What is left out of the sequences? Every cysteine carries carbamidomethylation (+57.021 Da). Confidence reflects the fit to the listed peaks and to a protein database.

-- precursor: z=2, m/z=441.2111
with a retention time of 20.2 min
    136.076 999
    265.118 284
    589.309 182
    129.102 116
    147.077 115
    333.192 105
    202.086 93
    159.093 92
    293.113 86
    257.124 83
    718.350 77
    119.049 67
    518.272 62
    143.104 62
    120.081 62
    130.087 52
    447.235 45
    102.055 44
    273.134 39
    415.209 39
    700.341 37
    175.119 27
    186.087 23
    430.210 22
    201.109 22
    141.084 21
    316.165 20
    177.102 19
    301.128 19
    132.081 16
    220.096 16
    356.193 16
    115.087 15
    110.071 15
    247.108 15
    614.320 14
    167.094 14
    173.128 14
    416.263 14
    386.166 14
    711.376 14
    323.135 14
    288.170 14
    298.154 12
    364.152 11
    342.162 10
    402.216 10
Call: YEAANWK
Match probability: 99%
Modified residues: none; Chemical formula: C41H56N10O12; Calculated mass: 880.4079 Da; Precursor error: -0.3 ppm; Backbone bonds with an ion: 5 of 6; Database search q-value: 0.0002; Protein match: Proteasome subunit alpha type-6 (PSMA6, P60900); Protein positions: 96-102; Species: Homo sapiens; Observed mass: 880.408 Da; Order not shown by the fragments: W6-K7
Peak annotations: [(102.055, "imm E"), (129.102, "y1-H2O"), (130.087, "y1-NH3"), (136.076, "imm Y"), (159.093, "imm W"), (186.087, "int AN"), (257.124, "int AAN"), (265.118, "a2"), (273.134, "int NW-CO"), (293.113, "b2"), (301.128, "int NW"), (316.165, "y2-NH3"), (333.192, "y2"), (364.152, "b3"), (386.166, "int EAAN"), (430.210, "y3-NH3"), (447.235, "y3"), (518.272, "y4"), (589.309, "y5"), (700.341, "y6-H2O"), (718.350, "y6")]

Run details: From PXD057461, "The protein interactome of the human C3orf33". Organism of origin: Homo sapiens. For digestion, trypsin was used. MS used: Q Exactive.